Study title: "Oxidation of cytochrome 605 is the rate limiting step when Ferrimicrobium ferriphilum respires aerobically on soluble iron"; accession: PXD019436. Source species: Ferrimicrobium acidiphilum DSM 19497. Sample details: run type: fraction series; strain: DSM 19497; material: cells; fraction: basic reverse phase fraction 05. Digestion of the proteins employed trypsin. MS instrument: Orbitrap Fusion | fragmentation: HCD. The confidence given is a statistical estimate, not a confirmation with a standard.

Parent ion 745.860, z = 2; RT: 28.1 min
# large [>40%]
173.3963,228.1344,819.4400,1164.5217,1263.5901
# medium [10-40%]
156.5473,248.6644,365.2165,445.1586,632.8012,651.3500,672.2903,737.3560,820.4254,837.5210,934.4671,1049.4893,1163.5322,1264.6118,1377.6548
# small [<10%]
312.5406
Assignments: 365.2165 y3 +AFK, 651.3500 y6 +SAQ, 819.4400 y8 +PA, 934.4671 y9 +N(+0.98), 1049.4893 y10 +D, 1164.5217 y11 +D, 1263.5901 y12 +V, 1377.6548 y13 +N, 228.1344 b2 +IN, 672.2903 b6, 737.3560 parent-NH3^2+, 445.1586 internal VDDN(+0.98)
Possible identities:
* INVDDN(+0.98)PASAQAFK	0.99
PTMs: deamidation on N6
Monoisotopic mass: 1489.7049 Da
Explained intensity: 67%
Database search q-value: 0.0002
Order not shown by the fragments: P7-A8, S9-Q11, A12-K14